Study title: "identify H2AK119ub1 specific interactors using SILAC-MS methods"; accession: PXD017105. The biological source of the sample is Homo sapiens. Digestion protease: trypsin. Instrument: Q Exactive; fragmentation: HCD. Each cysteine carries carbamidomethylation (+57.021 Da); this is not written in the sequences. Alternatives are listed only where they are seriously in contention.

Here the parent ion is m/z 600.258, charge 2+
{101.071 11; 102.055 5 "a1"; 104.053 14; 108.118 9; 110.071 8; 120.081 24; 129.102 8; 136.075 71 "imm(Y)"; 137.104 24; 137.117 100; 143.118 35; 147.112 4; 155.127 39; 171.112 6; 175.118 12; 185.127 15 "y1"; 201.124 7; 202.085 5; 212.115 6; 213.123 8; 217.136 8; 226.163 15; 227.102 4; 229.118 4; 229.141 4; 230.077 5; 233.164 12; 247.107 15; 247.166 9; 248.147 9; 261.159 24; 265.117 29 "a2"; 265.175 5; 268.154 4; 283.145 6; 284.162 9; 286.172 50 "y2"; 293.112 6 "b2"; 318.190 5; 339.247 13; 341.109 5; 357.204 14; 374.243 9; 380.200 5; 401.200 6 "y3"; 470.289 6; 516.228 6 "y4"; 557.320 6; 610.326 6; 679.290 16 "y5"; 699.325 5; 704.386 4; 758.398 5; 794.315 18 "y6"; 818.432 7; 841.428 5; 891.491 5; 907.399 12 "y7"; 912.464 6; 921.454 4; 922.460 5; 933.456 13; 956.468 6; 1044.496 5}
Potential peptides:
#1 EYLDYDDTR(+10.01) | 99%
Mods: a heavy SILAC label on R9
Elemental formula: C45[13C]6H72N8[15N]4O21
Calculated mass: 1198.5018 Da
Explained intensity: 29%
Bond coverage: 7 of 8
Protein: Nucleolar complex protein 4 homolog (NOC4L, Q9BVI4)
Location: 173-181
Neutral mass: 1198.501 Da
Residues whose order the peaks leave open: E1-Y2